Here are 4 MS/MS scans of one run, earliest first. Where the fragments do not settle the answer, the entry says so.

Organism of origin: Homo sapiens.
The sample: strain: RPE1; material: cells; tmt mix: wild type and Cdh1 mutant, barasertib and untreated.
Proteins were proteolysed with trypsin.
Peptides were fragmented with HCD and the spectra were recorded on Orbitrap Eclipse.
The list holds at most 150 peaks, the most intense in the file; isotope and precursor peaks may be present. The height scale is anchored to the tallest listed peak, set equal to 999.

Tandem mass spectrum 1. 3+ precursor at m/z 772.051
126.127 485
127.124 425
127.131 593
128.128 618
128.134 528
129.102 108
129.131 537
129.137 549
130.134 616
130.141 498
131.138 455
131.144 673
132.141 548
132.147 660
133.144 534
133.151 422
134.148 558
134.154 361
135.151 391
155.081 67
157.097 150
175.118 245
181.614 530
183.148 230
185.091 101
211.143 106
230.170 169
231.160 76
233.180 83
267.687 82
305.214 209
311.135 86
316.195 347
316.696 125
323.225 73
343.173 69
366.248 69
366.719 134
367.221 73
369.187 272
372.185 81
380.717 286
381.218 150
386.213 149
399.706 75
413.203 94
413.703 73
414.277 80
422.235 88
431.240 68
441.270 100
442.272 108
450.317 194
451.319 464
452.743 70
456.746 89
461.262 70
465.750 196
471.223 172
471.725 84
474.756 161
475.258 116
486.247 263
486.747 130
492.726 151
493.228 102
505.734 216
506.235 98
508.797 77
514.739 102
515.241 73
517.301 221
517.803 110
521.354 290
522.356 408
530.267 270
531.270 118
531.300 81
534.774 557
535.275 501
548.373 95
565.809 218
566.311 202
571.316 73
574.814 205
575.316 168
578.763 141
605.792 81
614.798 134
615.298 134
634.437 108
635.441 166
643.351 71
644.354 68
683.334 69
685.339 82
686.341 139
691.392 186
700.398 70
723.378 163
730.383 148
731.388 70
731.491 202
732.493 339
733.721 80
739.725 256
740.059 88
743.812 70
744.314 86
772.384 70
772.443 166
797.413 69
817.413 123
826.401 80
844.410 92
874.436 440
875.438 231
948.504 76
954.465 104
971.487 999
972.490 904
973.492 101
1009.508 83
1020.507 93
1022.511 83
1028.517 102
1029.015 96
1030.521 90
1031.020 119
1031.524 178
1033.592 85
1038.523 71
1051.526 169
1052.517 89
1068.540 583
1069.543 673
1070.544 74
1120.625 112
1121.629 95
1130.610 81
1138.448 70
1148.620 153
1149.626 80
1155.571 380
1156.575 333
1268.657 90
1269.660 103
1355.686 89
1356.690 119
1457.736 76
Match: (+304.21)-RTS(+79.97)ETSISPPGSSIGSPNR
Probability correct: 0.85
Other candidates: (+304.21)-RT(+79.97)SETSISPPGSSIGSPNR 0.15
Too few site-determining ions to place the modification firmly.
Chemical formula: C86[13C]7H158N27[15N]2O37P
Bond coverage: 13 of 18
Measured neutral mass: 2313.131 Da
Matched peaks (first sequence): 126.127 is tag reporter, 127.124 is tag reporter, 127.131 is tag reporter, 128.128 is tag reporter, 128.134 is tag reporter, 129.131 is tag reporter, 129.137 is tag reporter, 130.134 is tag reporter, 130.141 is tag reporter, 131.138 is tag reporter, 131.144 is tag reporter, 132.141 is tag reporter, 132.147 is tag reporter, 133.144 is tag reporter, 133.151 is tag reporter, 134.148 is tag reporter, 134.154 is tag reporter, 135.151 is tag reporter, 155.081 is internal-PG, 157.097 is internal-SP-CO, 175.118 is y1, 185.091 is internal-SP, 231.160 is b1(2+), 305.214 is cleaved tag, 316.195 is b3-H3PO4(2+), 316.696 is b3-H3PO4(2+) M+1, 369.187 is y3-NH3, 380.717 is b4-H3PO4(2+), 381.218 is b4-H3PO4(2+) M+1, 386.213 is y3, 431.240 is b5-H3PO4(2+), 471.223 is b5-H2O(2+), 471.725 is b5-H2O(2+) M+1, 474.756 is b6-H3PO4(2+), 475.258 is b6-H3PO4(2+) M+1, 486.247 is y10(2+), 486.747 is y10(2+) M+1, 514.739 is b6-H2O(2+), 515.241 is b6-H2O(2+) M+1, 530.267 is y5, 531.270 is y5 M+1, 531.300 is b7-H3PO4(2+), 534.774 is y11(2+), 535.275 is y11(2+) M+1, 574.814 is b8-H3PO4(2+), 575.316 is b8-H3PO4(2+) M+1, 614.798 is b8-H2O(2+), 615.298 is b8-H2O(2+) M+1, 643.351 is y6, 730.383 is y7, 731.388 is y7 M+1, 817.413 is y8, 874.436 is y9, 875.438 is y9 M+1, 948.504 is b6-H3PO4, 954.465 is y10-NH3, 971.487 is y10, 972.490 is y10 M+1, 973.492 is y10 M+2, 1068.540 is y11, 1069.543 is y11 M+1, 1070.544 is y11 M+2, 1148.620 is b8-H3PO4, 1149.626 is b8-H3PO4 M+1, 1155.571 is y12, 1156.575 is y12 M+1, 1268.657 is y13, 1269.660 is y13 M+1, 1355.686 is y14, 1356.690 is y14 M+1

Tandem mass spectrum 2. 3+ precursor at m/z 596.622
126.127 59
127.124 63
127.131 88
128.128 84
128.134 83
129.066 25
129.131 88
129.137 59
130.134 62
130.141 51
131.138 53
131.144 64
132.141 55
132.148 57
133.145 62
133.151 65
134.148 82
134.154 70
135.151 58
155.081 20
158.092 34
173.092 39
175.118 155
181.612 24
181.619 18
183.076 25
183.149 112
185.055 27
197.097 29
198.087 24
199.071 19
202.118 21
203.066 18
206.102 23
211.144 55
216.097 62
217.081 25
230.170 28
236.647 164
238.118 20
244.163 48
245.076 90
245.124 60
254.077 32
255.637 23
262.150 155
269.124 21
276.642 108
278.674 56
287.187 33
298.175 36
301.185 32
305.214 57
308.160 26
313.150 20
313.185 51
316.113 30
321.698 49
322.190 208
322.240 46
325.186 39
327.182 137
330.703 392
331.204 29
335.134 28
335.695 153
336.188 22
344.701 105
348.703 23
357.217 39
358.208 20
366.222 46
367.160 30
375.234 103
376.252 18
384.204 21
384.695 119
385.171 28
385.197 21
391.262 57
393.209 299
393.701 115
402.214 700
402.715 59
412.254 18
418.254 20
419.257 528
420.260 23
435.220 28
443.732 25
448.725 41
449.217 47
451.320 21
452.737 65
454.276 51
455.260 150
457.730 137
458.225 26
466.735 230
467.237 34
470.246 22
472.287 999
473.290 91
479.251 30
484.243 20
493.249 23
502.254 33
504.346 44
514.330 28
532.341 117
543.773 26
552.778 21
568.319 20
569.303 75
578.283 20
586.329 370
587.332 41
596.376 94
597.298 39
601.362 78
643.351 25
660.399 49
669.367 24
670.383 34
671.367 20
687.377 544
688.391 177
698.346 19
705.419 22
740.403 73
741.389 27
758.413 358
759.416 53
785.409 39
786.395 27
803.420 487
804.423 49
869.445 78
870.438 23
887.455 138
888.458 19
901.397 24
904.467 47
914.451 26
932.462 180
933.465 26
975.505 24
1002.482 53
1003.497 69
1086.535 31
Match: (+304.21)-NLS(+79.97)SDEATNPISR
Probability correct: 0.90
Other candidates: (+304.21)-NLSS(+79.97)DEATNPISR 0.10
Too few site-determining ions to place the modification firmly.
Chemical formula: C64[13C]7H120N19[15N]2O30P
Bond coverage: 11 of 12
Measured neutral mass: 1786.844 Da
Matched peaks (first sequence): 126.127 is tag reporter, 127.124 is tag reporter, 127.131 is tag reporter, 128.128 is tag reporter, 128.134 is tag reporter, 129.131 is tag reporter, 129.137 is tag reporter, 130.134 is tag reporter, 130.141 is tag reporter, 131.138 is tag reporter, 131.144 is tag reporter, 132.141 is tag reporter, 132.148 is tag reporter, 133.145 is tag reporter, 133.151 is tag reporter, 134.148 is tag reporter, 134.154 is tag reporter, 135.151 is tag reporter, 155.081 is internal-AT-H2O, 158.092 is y1-NH3, 173.092 is internal-AT, 175.118 is y1, 183.149 is internal-PI-CO, 185.055 is internal-SD-H2O, 198.087 is internal-TN-H2O, 203.066 is internal-SD, 211.144 is internal-PI, 216.097 is internal-TN, 217.081 is internal-DE-CO, 236.647 is y4(2+), 245.076 is internal-DE, 245.124 is y2-NH3, 262.150 is y2, 298.175 is internal-PIS, 305.214 is cleaved tag, 313.150 is internal-TNP, 316.113 is internal-DEA, 325.186 is internal-NPI, 358.208 is y3-NH3, 375.234 is y3, 391.262 is a1, 419.257 is b1, 420.260 is b1 M+1, 454.276 is y4-H2O, 455.260 is y4-NH3, 472.287 is y4, 473.290 is y4 M+1, 504.346 is a2, 514.330 is b2-H2O, 532.341 is b2, 568.319 is y5-H2O, 569.303 is y5-NH3, 586.329 is y5, 587.332 is y5 M+1, 601.362 is b3-H3PO4, 669.367 is y6-H2O, 687.377 is y6, 688.391 is b4-H3PO4, 740.403 is y7-H2O, 741.389 is y7-NH3, 758.413 is y7, 759.416 is y7 M+1, 803.420 is b5-H3PO4, 804.423 is b5-H3PO4 M+1, 869.445 is y8-H2O, 887.455 is y8, 888.458 is y8 M+1, 901.397 is b5, 932.462 is b6-H3PO4, 933.465 is b6-H3PO4 M+1, 1002.482 is y9, 1003.497 is b7-H3PO4

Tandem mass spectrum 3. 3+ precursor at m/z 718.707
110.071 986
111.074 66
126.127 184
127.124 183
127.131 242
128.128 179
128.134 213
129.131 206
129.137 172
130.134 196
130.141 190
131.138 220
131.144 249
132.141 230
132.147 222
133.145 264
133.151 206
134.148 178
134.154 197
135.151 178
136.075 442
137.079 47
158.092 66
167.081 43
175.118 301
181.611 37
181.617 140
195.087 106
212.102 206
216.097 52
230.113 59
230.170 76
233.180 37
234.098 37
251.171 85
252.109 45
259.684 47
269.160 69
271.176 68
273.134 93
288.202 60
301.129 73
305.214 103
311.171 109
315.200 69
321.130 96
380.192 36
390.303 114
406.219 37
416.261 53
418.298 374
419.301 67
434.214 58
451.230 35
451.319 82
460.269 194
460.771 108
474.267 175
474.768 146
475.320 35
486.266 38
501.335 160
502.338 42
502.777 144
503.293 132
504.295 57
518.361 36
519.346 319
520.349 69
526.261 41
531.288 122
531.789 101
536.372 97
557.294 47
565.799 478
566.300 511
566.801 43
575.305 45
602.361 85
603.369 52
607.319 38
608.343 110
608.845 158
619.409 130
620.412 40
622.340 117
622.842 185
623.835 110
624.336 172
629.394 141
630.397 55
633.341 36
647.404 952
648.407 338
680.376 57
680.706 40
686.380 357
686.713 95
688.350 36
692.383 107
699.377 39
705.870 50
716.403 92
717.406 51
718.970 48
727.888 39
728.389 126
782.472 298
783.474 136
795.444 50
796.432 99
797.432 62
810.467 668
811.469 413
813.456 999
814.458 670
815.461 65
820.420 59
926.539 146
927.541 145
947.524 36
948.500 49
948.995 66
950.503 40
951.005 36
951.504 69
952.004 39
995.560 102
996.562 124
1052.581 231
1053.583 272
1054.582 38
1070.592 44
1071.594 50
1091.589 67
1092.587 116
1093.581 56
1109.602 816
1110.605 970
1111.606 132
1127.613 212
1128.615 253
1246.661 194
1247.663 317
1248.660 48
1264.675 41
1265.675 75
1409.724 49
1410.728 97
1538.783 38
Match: (+304.21)-LTQYHGGS(+79.97)LPNVSQLR
Probability correct: 0.99
Chemical formula: C85[13C]7H150N25[15N]2O30P
Bond coverage: 15 of 15
Measured neutral mass: 2153.099 Da
Matched peaks: 110.071 is immonium H, 111.074 is immonium H M+1, 126.127 is tag reporter, 127.124 is tag reporter, 127.131 is tag reporter, 128.128 is tag reporter, 128.134 is tag reporter, 129.131 is tag reporter, 129.137 is tag reporter, 130.134 is tag reporter, 130.141 is tag reporter, 131.138 is tag reporter, 131.144 is tag reporter, 132.141 is tag reporter, 132.147 is tag reporter, 133.145 is tag reporter, 133.151 is tag reporter, 134.148 is tag reporter, 134.154 is tag reporter, 135.151 is tag reporter, 136.075 is immonium Y, 137.079 is immonium Y M+1, 158.092 is y1-NH3, 175.118 is y1, 195.087 is internal-HG, 212.102 is internal-PN, 216.097 is internal-SQ, 230.113 is internal-TQ, 252.109 is internal-HGG, 271.176 is y2-NH3, 273.134 is internal-YH-CO, 288.202 is y2, 301.129 is internal-YH, 305.214 is cleaved tag, 311.171 is internal-PNV, 390.303 is a1, 416.261 is y3, 418.298 is b1, 419.301 is b1 M+1, 474.267 is b5(2+), 474.768 is b5(2+) M+1, 486.266 is y4-NH3, 501.335 is b2-H2O, 502.338 is b2-H2O M+1, 502.777 is b6(2+), 503.293 is y4, 504.295 is y4 M+1, 519.346 is b2, 520.349 is b2 M+1, 526.261 is internal-PNVSQ, 531.288 is b7(2+), 531.789 is b7(2+) M+1, 565.799 is b8-H3PO4(2+), 566.300 is b8-H3PO4(2+) M+1, 566.801 is b8-H3PO4(2+) M+2, 602.361 is y5, 603.369 is y5 M+1, 619.409 is a3, 620.412 is a3 M+1, 622.340 is b9-H3PO4(2+), 623.835 is y12-H3PO4(2+), 629.394 is b3-H2O, 630.397 is b3-H2O M+1, 647.404 is b3, 648.407 is b3 M+1, 699.377 is y6-NH3, 716.403 is y6, 717.406 is y6 M+1, 727.888 is b11-H3PO4(2+), 782.472 is a4, 783.474 is a4 M+1, 795.444 is y7-H2O, 796.432 is y7-NH3, 797.432 is y7-NH3 M+1, 810.467 is b4, 811.469 is b4 M+1, 813.456 is y7, 814.458 is y7 M+1, 815.461 is y7 M+2, 926.539 is y8, 927.541 is y8 M+1, 947.524 is b5, 995.560 is y9-H3PO4, 996.562 is y9-H3PO4 M+1, 1052.581 is y10-H3PO4, 1053.583 is y10-H3PO4 M+1, 1054.582 is y10-H3PO4 M+2, 1109.602 is y11-H3PO4, 1110.605 is y11-H3PO4 M+1, 1111.606 is y11-H3PO4 M+2, 1246.661 is y12-H3PO4, 1409.724 is y13-H3PO4

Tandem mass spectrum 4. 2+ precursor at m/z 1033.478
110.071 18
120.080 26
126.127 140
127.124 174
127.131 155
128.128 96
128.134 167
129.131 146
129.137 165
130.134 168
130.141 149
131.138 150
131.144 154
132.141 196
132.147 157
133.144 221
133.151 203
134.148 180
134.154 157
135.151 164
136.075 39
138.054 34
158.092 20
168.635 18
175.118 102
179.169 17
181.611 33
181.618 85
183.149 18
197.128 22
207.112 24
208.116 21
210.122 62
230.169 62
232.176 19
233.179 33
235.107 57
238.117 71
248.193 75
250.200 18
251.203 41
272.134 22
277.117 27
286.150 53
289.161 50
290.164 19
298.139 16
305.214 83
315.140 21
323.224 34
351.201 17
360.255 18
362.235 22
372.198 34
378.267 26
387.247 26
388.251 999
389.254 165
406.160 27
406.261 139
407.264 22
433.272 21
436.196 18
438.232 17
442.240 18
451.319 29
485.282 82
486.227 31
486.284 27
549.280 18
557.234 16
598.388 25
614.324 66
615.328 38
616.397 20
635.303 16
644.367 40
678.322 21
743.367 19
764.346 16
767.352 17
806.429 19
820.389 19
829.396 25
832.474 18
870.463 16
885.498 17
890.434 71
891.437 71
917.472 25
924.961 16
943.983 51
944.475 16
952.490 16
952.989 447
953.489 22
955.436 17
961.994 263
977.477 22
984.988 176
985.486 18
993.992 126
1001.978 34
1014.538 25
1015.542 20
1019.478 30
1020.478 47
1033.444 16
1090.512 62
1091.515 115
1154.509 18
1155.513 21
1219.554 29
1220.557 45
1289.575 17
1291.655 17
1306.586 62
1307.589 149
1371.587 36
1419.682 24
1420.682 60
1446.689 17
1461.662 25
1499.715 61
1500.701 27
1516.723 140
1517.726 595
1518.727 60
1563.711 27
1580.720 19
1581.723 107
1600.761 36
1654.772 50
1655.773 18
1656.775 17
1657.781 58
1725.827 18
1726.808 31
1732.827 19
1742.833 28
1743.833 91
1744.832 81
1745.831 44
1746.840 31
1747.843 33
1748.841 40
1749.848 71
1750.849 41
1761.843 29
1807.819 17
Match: (+304.21)-T(+79.97)PLSEAEFEEIM(+15.99)NR
Probability correct: 0.55
Other candidates: (+304.21)-TPLS(+79.97)EAEFEEIM(+15.99)NR 0.30
Too few site-determining ions to place the modification firmly.
Measured neutral mass: 2064.941 Da
Matched peaks (first sequence): 120.080 is immonium F, 126.127 is tag reporter, 127.124 is tag reporter, 127.131 is tag reporter, 128.128 is tag reporter, 128.134 is tag reporter, 129.131 is tag reporter, 129.137 is tag reporter, 130.134 is tag reporter, 130.141 is tag reporter, 131.138 is tag reporter, 131.144 is tag reporter, 132.141 is tag reporter, 132.147 is tag reporter, 133.144 is tag reporter, 133.151 is tag reporter, 134.148 is tag reporter, 134.154 is tag reporter, 135.151 is tag reporter, 158.092 is y1-NH3, 175.118 is y1, 272.134 is y2-NH3, 289.161 is y2, 290.164 is y2 M+1, 305.214 is cleaved tag, 372.198 is y3-CH4SO, 436.196 is y3, 485.282 is y4-CH4SO, 486.227 is b1, 486.284 is y4-CH4SO M+1, 549.280 is y4, 598.388 is b3-H3PO4, 614.324 is y5-CH4SO, 615.328 is y5-CH4SO M+1, 678.322 is y5, 743.367 is y6-CH4SO, 885.498 is b6-H3PO4, 890.434 is y7-CH4SO, 891.437 is y7-CH4SO M+1, 1014.538 is b7-H3PO4, 1015.542 is b7-H3PO4 M+1, 1019.478 is y8-CH4SO, 1090.512 is y9-CH4SO, 1154.509 is y9, 1155.513 is y9 M+1, 1219.554 is y10-CH4SO, 1306.586 is y11-CH4SO, 1419.682 is b10-H3PO4, 1516.723 is y13-CH4SO, 1580.720 is y13